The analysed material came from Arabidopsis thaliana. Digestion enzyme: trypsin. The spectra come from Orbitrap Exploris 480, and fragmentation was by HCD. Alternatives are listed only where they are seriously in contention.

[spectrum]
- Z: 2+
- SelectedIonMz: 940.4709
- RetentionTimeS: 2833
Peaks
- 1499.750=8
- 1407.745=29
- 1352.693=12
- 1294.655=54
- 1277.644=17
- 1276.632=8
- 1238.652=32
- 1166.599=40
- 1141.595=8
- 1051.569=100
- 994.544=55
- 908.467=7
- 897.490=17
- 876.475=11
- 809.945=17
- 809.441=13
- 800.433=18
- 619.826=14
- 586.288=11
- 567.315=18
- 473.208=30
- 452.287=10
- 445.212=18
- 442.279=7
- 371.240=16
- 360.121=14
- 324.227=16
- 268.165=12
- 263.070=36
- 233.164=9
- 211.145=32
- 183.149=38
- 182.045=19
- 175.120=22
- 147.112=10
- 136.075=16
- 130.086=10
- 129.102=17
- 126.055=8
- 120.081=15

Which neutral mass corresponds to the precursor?
1878.927 Da [(m/z − 1.00728) × 2].

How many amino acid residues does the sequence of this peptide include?
18 residues long.

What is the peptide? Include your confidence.
DM(ox)PLLQDGPPPGGFAPVR
Posterior probability: 0.99
Other candidates: none found

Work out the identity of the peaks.
m/z 175.120: y1
m/z 371.240: y3
m/z 442.279: y4
m/z 800.433: y8
m/z 897.490: y9
m/z 994.544: y10
m/z 1051.569: y11
m/z 1166.599: y12
m/z 1294.655: y13
m/z 1407.745: y14
m/z 809.441: y16++
m/z 263.070: b2
m/z 360.121: b3
m/z 473.208: b4
m/z 586.288: b5
m/z 1276.632: y13-H2O
m/z 1277.644: y13-NH3
m/z 445.212: a4
m/z 183.149: internal-PL-CO
m/z 211.145: internal-PL
m/z 324.227: internal-PLL
m/z 452.287: internal-PLLQ
m/z 567.315: internal-PLLQD
m/z 120.081: imm. F
m/z 809.945: y16++ isotope
Probably mixed in: GPIIFNPPQSAADVAQVR, 2+, precursor 940.50. Ions: b3 268.165, y11 1141.595, y12 1238.652, y13 1352.693